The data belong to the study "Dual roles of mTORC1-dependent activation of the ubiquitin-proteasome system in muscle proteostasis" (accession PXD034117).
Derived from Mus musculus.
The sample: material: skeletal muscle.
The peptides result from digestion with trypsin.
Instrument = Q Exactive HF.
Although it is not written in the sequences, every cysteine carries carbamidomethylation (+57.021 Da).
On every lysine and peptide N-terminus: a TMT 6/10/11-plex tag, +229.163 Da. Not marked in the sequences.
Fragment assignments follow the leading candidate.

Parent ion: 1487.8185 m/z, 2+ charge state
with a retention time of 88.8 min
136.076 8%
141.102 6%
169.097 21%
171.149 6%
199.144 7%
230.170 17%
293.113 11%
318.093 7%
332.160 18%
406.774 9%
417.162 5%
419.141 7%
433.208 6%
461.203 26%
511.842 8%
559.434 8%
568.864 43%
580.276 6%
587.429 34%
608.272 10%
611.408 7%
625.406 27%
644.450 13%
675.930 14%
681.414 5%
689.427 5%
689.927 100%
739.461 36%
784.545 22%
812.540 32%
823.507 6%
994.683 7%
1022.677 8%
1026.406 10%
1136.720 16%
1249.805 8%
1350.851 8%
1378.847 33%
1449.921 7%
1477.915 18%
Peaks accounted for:
136.076,imm(Y)
230.170,tag ion
318.093,int. SDD
332.160,int. PAY
417.162,int. SDDV
419.141,int. TSDD
461.203,int. PAYE
559.434,a1
587.429,b1
608.272,int. PAYEF
644.450,b2
784.545,a4
812.540,b4
823.507,b12²⁺
994.683,a6
1022.677,b6
1136.720,b7
1249.805,b8
1350.851,a9
1378.847,b9
1449.921,a10
1477.915,b10
Top hit: KGPAPLNLEVPAYEFTSDDVVVVG
Conf.: 90%
Modified residues: only the fixed ones | Calculated monoisotopic mass: 2973.6105 Da | Source protein: Cytochrome b-c1 complex subunit Rieske, mitochondrial (Uqcrfs1, Q9CR68) | Position in protein: 251-274